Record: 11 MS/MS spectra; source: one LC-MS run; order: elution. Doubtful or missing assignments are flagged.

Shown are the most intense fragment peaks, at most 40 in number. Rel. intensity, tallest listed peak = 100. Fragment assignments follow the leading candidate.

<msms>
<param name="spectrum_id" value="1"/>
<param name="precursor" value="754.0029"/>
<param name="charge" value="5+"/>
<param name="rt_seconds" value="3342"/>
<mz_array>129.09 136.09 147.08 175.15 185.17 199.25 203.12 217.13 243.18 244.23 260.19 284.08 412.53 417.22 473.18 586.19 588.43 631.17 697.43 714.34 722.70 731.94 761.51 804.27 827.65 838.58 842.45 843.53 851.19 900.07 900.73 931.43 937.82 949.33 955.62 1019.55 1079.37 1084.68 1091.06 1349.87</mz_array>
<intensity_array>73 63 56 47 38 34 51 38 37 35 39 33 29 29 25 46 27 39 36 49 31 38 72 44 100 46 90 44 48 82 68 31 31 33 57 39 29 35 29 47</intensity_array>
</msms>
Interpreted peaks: y(7) (842.45) | b(27)^3 (900.07) | y(1)-18 (129.09) | b(23)^3 (761.51) | y(8) (955.62) | y(1) (147.08) | b(2) (203.12) | y(6) (714.34) | a(2) (175.15) | b(27)^2 (1349.87) | y(5) (586.19) | y(7) 13C (843.53) | b(6) (631.17) | y(2) (260.19) | b(21)^2 (1019.55) | b(3)-18 (284.08) | y(20)^2 or b(11)-18 (1079.37) | y(4) (473.18)
Hits:
  TTVSNKPAQGISKKPATVGN[Deamidated]GEDESAELIQQINVLK (about even)
  TTVSN[Deamidated]KPAQGISKKPATVGNGEDESAELIQQINVLK (less likely)
  TTVSNKPAQ[Deamidated]GISKKPATVGNGEDESAELIQQINVLK (less likely)
Observed mass: 3764.978 Da

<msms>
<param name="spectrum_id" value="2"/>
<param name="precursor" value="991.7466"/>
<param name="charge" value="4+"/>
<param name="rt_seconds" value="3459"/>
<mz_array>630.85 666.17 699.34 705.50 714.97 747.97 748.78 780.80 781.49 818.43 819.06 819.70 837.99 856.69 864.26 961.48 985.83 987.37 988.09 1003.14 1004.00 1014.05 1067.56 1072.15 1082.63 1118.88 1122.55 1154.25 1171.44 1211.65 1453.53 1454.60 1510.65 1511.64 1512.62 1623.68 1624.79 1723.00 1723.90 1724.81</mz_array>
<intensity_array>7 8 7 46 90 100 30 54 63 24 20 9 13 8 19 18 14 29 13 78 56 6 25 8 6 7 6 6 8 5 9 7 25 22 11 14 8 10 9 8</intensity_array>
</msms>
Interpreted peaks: b(20)^3 (747.97) | b(19)^3 (714.97) | b(18)^2 (1003.14) | b(21)^3 (780.80) | b(8) (987.37) | y(15) (1510.65) | b(22)^3 (818.43) | y(15) 13C (1511.64) | b(16)^2 (864.26) | b(27)^3 (961.48) | y(16) (1623.68) | y(17) (1723.00) | y(17) 13C (1723.90) | y(14) (1453.53) | b(10)-17 (1171.44) | y(6) (666.17) | y(16) 13C (1624.79) | b(24)^3 (856.69) | y(14) 13C (1454.60) | y(21)^2 (1118.88) | y(10) (1082.63) | y(11) (1211.65)
Hits:
  TFRTERPVNSAAVSPIYDHVVLGGGQEAMDVTTTSTR picked at isotope +1 (more likely than not)
  TFRTERPVN[Deamidated]SAAVSPIYDHVVLGGGQEAMDVTTTSTR (less likely)
Observed mass: 3962.957 Da (M+1 peak)

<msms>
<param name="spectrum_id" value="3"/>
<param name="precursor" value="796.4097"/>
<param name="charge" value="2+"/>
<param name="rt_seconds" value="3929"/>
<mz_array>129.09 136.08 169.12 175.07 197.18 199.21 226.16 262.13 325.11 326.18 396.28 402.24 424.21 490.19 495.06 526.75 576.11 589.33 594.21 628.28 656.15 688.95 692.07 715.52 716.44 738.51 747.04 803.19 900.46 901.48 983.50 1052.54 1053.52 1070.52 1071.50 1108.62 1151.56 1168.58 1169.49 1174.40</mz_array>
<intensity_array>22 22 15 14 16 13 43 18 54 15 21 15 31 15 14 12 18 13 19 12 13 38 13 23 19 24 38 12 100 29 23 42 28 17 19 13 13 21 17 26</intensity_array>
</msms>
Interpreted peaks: y(8) (900.46) | b(3) (325.11) | b(4) (424.21) | y(8) 13C (901.48) | y(9)-98 (983.50) | y(10) (1168.58) | a(4) (396.28) | b(6)-98 (594.21) | y(2) (262.13) | y(10) 13C (1169.49) | y(10)-98 (1070.52) | b(2) (197.18) | a(2) (169.12) | y(7)^2 (402.24) | y(4) (490.19) | y(1) (175.07) | y(10)-17 (1151.56) | y(5) (589.33)
Hits:
  VPQVST[Phospho]PTLVEVSR (highly likely)
  VPQVS[Phospho]TPTLVEVSR (less likely)
Bonds covered: 9 of 13
Observed mass: 1590.805 Da
Order not fixed by the main ion series: V1-P2, S5-T6, T8-L9, E11-V12

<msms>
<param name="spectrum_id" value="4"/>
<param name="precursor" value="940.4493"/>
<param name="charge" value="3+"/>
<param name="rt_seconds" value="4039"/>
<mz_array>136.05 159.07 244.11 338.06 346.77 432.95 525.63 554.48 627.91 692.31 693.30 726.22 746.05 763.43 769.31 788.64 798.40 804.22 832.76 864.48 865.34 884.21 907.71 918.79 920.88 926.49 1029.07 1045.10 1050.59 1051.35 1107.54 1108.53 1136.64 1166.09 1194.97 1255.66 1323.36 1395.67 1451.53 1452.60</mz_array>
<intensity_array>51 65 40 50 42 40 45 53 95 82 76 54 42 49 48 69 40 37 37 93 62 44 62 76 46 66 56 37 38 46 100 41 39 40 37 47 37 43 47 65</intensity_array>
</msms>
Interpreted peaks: y(9) (1107.54) | y(10)^2 (627.91) | y(7) (864.48) | y(5) (692.31) | imm W (159.07) | y(7) 13C (865.34) | b(13)^2 (726.22) | y(9)^2 (554.48) | imm Y (136.05) | y(2) (338.06) | y(6) (763.43) | b(13) (1451.53) | y(5)^2 (346.77) | y(9) 13C (1108.53) | y(7)^2 (432.95) | y(8) (1050.59)
Hits:
  YDTVLREEESGDGLFGWTAPKEYR picked at isotope +1 (highly likely)
Bonds covered: 8 of 23
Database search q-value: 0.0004
Source protein: G-patch domain-containing protein (gpatch1.L, A0A974D322)
Position in protein: 308-331
Observed mass: 2818.326 Da (M+1 peak)
Order not fixed by the main ion series: Y1-G13, P20-E22, Y23-R24

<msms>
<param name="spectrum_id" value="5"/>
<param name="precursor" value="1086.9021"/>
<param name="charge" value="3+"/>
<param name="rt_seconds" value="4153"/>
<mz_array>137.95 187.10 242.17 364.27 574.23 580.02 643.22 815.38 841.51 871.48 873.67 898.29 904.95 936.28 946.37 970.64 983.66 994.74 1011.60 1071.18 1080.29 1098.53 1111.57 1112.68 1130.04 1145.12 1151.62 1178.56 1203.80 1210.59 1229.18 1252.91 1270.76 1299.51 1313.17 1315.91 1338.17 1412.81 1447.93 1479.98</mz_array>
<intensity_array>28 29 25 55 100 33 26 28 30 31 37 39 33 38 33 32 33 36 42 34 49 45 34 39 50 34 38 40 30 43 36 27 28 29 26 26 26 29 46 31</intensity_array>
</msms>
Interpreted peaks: -
Hits: none found
Observed mass: 3257.684 Da

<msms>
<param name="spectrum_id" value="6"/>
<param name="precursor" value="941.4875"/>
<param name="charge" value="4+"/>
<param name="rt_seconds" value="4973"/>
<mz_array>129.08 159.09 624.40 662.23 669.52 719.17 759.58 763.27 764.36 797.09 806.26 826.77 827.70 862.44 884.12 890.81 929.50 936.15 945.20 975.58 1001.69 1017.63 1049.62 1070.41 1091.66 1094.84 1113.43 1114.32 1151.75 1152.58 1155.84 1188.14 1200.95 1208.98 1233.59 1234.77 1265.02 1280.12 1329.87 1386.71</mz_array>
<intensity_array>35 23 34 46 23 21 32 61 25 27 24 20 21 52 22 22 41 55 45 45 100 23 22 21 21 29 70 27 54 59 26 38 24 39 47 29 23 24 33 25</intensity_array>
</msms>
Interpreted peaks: b(19)^2 (1001.69) | y(6) (763.27) | b(18)-18^2 (936.15) | b(21)^2 (1151.75) | y(7) (862.44) | y(11) (1233.59) | y(5) (662.23) | y(8) (975.58) | b(18)^2 (945.20) | b(22)^2 (1208.98) | a(1) (129.08) | y(11) 13C (1234.77) | b(20)^2 (1094.84) | y(6) 13C (764.36) | b(22)^3 (806.26) | imm W (159.09) | b(23)^2 (1265.02) | a(9) (1070.41)
Hits:
  REHSLSKPYQGVGSSTSSLWDLLGNSLVTPQYVR picked at isotope +1 (highly likely)
Bonds covered: 10 of 33
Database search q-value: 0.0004
Observed mass: 3761.921 Da (M+1 peak)
Order not fixed by the main ion series: R1-S18, G24-S26, P30-R34

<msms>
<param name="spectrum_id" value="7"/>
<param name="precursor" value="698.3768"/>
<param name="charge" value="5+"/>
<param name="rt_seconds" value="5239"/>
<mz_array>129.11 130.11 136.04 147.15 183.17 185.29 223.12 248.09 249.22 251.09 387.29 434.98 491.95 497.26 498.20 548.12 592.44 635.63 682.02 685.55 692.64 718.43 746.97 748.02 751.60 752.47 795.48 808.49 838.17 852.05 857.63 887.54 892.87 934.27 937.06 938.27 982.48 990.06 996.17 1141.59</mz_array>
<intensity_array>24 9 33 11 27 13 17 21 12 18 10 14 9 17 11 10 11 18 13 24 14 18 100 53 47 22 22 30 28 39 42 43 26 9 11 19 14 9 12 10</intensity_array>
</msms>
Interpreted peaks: b(13)^2 or y(21)^3 (746.97) | y(13)^2 (751.60) | b(16)^2 (887.54) | y(15)^2 (857.63) | b(15)^2 (852.05) | y(16)^2 (892.87) | y(1)-18 (129.11) | b(14)^2 (795.48) | y(2) (248.09) | b(2) (251.09) | b(12)^2 (718.43) | y(11)^2 (635.63) | a(2) (223.12) | b(4) (497.26) | b(17)^2 (937.06) | y(1) (147.15)
Hits:
  HIMDQRPLEEGEGPIAVIMTPTRELALQITK picked at isotope +1 (highly likely)
Bonds covered: 11 of 30
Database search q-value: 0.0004
Observed mass: 3486.848 Da (M+1 peak)
Order not fixed by the main ion series: H1-I2, M3-D4, Q5-E12, G13-P14, M19-T20, P21-I29

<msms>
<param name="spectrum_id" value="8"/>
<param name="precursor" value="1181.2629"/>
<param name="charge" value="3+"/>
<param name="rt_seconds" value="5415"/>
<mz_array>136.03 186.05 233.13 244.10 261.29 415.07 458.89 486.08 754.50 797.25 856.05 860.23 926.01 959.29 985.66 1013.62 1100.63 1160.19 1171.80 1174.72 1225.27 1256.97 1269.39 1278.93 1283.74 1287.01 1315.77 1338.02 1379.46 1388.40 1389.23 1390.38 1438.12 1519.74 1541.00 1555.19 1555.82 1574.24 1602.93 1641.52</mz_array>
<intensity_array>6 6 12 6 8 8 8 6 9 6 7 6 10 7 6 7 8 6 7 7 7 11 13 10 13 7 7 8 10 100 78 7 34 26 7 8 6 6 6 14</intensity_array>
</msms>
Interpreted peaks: y(24)^2 (1388.40) | y(25)^2 (1438.12) | y(26)^2 (1519.74) | a(2) (233.13) | y(24)-18^2 (1379.46) | y(24)^3 (926.01) | y(13)^2 (754.50) | y(27)^2 (1555.19) | b(4)-18 (415.07) | b(2) (261.29) | y(22)^3 (856.05) | b(11) (1174.72) | y(15)^2 (860.23) | imm Y (136.03)
Hits:
  M[Oxidation]ITAAYVPLPTYHSLFPDSMTSTQPLFPSRR picked at isotope +1 (highly likely)
  M[Oxidation]ITAAYVPLPTYHSLFPDSMTSTQ[Deamidated]PLFPSRR (less likely)
Bonds covered: 9 of 30
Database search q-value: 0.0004
Observed mass: 3540.767 Da (M+1 peak)
Order not fixed by the main ion series: M1-I2, T3-A4, P8-L9, P10-T11, Y12-F16, P17-D18, S19-R31

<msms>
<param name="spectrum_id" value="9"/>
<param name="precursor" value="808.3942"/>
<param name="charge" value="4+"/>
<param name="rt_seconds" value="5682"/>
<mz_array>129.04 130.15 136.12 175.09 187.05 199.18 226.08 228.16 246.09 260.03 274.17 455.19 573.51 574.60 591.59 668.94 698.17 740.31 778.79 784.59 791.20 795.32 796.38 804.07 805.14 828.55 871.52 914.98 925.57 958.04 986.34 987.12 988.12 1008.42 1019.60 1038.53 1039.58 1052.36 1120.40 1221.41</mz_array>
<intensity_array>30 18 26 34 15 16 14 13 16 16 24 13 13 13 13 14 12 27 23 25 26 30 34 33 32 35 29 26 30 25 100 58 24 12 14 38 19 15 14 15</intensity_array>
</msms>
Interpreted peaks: y(9) (1038.53) | y(1)-18 (129.04) | y(7) (795.32) | y(17)^2 (925.57) | imm Y (136.12) | y(9) 13C (1039.58) | b(3) or y(2) (260.03) | b(6) (668.94)
Hits:
  DGSYDMQIQDKVLNVSGELVNEGDVTYIK picked at isotope +1 (more likely than not)
Observed mass: 3229.548 Da (M+1 peak)

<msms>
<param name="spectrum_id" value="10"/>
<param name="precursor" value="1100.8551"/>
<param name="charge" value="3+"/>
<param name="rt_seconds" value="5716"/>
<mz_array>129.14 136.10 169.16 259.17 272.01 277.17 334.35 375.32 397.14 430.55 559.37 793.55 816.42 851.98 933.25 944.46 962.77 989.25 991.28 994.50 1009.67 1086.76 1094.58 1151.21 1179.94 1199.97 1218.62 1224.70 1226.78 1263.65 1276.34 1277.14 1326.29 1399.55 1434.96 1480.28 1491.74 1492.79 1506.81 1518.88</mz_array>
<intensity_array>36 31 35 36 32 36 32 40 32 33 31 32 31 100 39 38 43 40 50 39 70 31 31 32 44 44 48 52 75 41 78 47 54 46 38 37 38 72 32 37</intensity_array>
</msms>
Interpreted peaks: y(27)^2 (1492.79) | y(24)^2 (1326.29) | y(11) or b(11) (1224.70) | y(25)^2 (1399.55) | y(3) (375.32) | y(14) (1491.74)
Hits:
  ANMDAFVVDNFVNN[Deamidated]EKPAVTLASNFTDAER (less likely)
  ANMDAFVVDNFVN[Deamidated]NEKPAVTLASNFTDAER (less likely)
  ANMDAFVVDN[Deamidated]FVNNEKPAVTLASNFTDAER (less likely)
Observed mass: 3299.543 Da

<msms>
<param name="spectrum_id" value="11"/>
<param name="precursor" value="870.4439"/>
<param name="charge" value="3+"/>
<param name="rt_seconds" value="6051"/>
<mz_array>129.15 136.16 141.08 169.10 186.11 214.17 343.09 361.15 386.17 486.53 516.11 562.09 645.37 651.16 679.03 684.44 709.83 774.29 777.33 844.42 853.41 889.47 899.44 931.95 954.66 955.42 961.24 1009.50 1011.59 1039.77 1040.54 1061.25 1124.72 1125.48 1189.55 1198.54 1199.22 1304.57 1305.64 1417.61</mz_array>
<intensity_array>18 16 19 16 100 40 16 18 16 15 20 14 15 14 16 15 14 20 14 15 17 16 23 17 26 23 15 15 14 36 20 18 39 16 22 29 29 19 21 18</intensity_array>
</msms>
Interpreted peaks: a(2) (186.11) | b(2) (214.17) | y(20)^2 (1124.72) | y(18)^2 (1039.77) | y(21)^2 (1198.54) | y(16)^2 (954.66) | y(10) (1189.55) | y(4) (516.11) | y(11) or b(12) (1304.57) | b(3) (361.15) | y(12) (1417.61) | y(3)-17 (386.17) | b(3)-18 (343.09) | b(7)-17 (684.44) | y(7) (844.42) | y(12)^2 (709.83)
Hits:
  NVFGLGIFDEVLDSEEAEKIQQK picked at isotope +1 (highly likely)
Bonds covered: 8 of 22
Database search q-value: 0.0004
Observed mass: 2608.310 Da (M+1 peak)
Order not fixed by the main ion series: N1-V2, G4-L5, G6-I7, F8-V11, L12-D13, S14-E16, A17-K19, I20-K23

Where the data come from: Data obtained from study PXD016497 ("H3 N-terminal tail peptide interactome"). The sample was prepared from Xenopus laevis. Conditions of this sample: material: egg extract; extract: biotinylated H3.3 N-terminal tail peptide pull-down, streptavidin beads. Proteins were subjected to digestion with trypsin. MS instrument: Orbitrap Fusion | fragmentation: HCD. Low-resolution MS/MS; allow 0.5 m/z on fragment masses.